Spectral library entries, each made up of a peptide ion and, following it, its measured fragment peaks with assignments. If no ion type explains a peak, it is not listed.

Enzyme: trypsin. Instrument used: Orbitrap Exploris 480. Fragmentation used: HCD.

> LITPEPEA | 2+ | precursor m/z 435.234
mz 102.05 intensity 58.4 imm. E
mz 199.18 intensity 100.0 a2
mz 201.09 intensity 32.2 y2-H2O
mz 227.18 intensity 61.3 b2
mz 298.14 intensity 24.6 y3-H2O
mz 310.14 intensity 12.3 int(TPE-H2O)
mz 316.15 intensity 98.5 y3
mz 324.16 intensity 17.0 int(PEP)
mz 328.15 intensity 54.4 int(TPE)
mz 328.22 intensity 49.8 b3
mz 453.20 intensity 26.2 int(PEPE)
mz 536.31 intensity 24.1 b5-H2O
mz 554.33 intensity 57.8 b5
mz 643.29 intensity 20.3 y6
mz 651.37 intensity 35.2 b6
Reliability: 98%

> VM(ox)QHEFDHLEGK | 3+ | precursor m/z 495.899
mz 101.07 intensity 22.6 imm. Q
mz 102.06 intensity 29.1 imm. E
mz 110.07 intensity 41.4 imm. H
mz 129.10 intensity 100.0 y1-H2O
mz 130.09 intensity 22.8 y1-NH3
mz 147.11 intensity 40.4 y1
mz 204.13 intensity 44.6 y2
mz 333.18 intensity 15.9 y3
mz 446.26 intensity 17.2 y4
mz 462.88 intensity 18.4 y11 3+
mz 474.57 intensity 41.6 prec-CH4SO 3+
mz 556.26 intensity 32.0 y9 2+
mz 611.29 intensity 22.1 y10-H2O 2+
mz 611.78 intensity 36.2 y10-NH3 2+
mz 620.29 intensity 16.9 y10 2+
mz 661.81 intensity 19.6 y11-CH4SO 2+
mz 693.81 intensity 33.3 y11 2+
Reliability: 99%

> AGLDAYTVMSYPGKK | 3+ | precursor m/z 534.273
mz 101.07 intensity 53.4 a2
mz 104.05 intensity 25.2 imm. M
mz 129.07 intensity 18.3 b2
mz 129.10 intensity 49.3 y1-H2O
mz 136.08 intensity 100.0 imm. Y
mz 147.11 intensity 36.4 y1
mz 283.18 intensity 18.5 int(PGK)
mz 429.28 intensity 62.5 y4
mz 679.38 intensity 42.7 y6
mz 810.42 intensity 49.2 y7
mz 909.48 intensity 28.3 y8
mz 1010.53 intensity 35.2 y9
Reliability: 99%

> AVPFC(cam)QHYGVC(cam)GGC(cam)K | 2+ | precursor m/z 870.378
mz 143.12 intensity 9.9 a2
mz 171.11 intensity 3.7 b2
mz 217.13 intensity 3.7 int(PF-CO)
mz 245.13 intensity 3.2 int(PF)
mz 405.16 intensity 3.7 int(PFC(cam))
mz 421.19 intensity 3.5 y4
mz 581.22 intensity 5.8 y5
mz 663.26 intensity 7.3 y11 2+
mz 670.27 intensity 3.2 int(PFC(cam)QH)
mz 736.80 intensity 4.7 y12 2+
mz 737.31 intensity 11.0 y7
mz 776.81 intensity 4.2 y13-NH3 2+
mz 785.32 intensity 100.0 y13 2+
mz 833.34 intensity 3.5 int(PFC(cam)QHY)
mz 900.37 intensity 8.9 y8
mz 1037.43 intensity 8.2 y9
mz 1165.49 intensity 3.1 y10
mz 1325.52 intensity 5.3 y11
mz 1569.64 intensity 7.8 y13
Reliability: 99%

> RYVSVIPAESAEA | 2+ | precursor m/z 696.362
mz 102.05 intensity 5.3 imm. E
mz 141.10 intensity 2.5 int(PA-CO)
mz 159.08 intensity 5.0 int(SA)
mz 169.10 intensity 6.6 int(PA)
mz 201.09 intensity 29.6 y2-H2O
mz 219.10 intensity 5.7 y2
mz 270.11 intensity 2.5 int(AES-H2O)
mz 288.12 intensity 5.6 int(AES)
mz 298.14 intensity 19.2 int(PAE)
mz 385.17 intensity 7.2 int(PAES)
mz 408.24 intensity 4.2 b7 2+
mz 456.21 intensity 4.1 int(PAESA)
mz 508.28 intensity 4.0 b9 2+
mz 542.79 intensity 4.4 b10-H2O 2+
mz 551.79 intensity 2.1 b10 2+
mz 577.35 intensity 2.9 a5
mz 585.25 intensity 11.4 int(PAESAE)
mz 605.34 intensity 11.6 b5
mz 656.29 intensity 2.7 y7-H2O
mz 674.30 intensity 18.1 y7
mz 690.43 intensity 18.4 a6
mz 718.42 intensity 100.0 b6
mz 886.51 intensity 9.7 b8
mz 987.56 intensity 3.1 a9
mz 1015.56 intensity 16.4 b9
mz 1084.58 intensity 6.6 b10-H2O
mz 1102.59 intensity 8.3 b10
mz 1145.63 intensity 7.8 a11
mz 1173.63 intensity 14.0 b11
Reliability: 99%